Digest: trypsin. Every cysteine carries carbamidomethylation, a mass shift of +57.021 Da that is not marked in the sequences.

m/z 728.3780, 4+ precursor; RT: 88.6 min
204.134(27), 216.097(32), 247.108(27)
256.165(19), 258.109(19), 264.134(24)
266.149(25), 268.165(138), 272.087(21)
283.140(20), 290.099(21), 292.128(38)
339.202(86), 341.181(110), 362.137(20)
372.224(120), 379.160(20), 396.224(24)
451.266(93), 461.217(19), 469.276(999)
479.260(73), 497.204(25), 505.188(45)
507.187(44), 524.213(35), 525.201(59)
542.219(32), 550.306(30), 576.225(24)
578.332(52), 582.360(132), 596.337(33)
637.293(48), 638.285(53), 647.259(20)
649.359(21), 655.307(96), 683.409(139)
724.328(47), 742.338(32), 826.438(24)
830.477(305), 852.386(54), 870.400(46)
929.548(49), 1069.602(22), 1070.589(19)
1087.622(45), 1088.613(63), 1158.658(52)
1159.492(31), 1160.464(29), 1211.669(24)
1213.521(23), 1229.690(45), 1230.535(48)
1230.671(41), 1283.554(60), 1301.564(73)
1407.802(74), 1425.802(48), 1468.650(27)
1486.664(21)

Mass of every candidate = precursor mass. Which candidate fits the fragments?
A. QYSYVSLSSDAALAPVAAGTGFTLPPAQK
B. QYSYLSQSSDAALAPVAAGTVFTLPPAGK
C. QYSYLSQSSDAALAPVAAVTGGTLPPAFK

(B)
Tally of matched b and y ions: 4 for A, 20 for B and 14 for C.

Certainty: 99%
Ions assigned:
y5 469.276
y8 830.477
y7 683.409
internal APV 268.165
y6 582.360
y4 372.224
b5 655.307
internal APVA 339.202
y15-H2O 1407.802
b12 1301.564
b12-H2O 1283.554
b4-NH3 525.201
b7-H2O 852.386
b5-NH3 638.285
y12 1158.658
y9 929.548
y15 1425.802
b5-H2O 637.293
b11 1230.535
b6-H2O 724.328
b7 870.400
y11 1087.622
y13 1229.690
b2 292.128
b4-H2O 524.213
b6 742.338
b4 542.219
internal SQ 216.097
b10 1159.492
y2 204.134
b14-NH3 1468.650
internal PPA 266.149
internal PVAAG 396.224
a2 264.134
y13-H2O 1211.669
y11-H2O 1069.602
internal SSD-H2O 272.087
internal SSD 290.099
b3-NH3 362.137
b3 379.160
y11-NH3 1070.589
internal AAL 256.165
internal DAA 258.109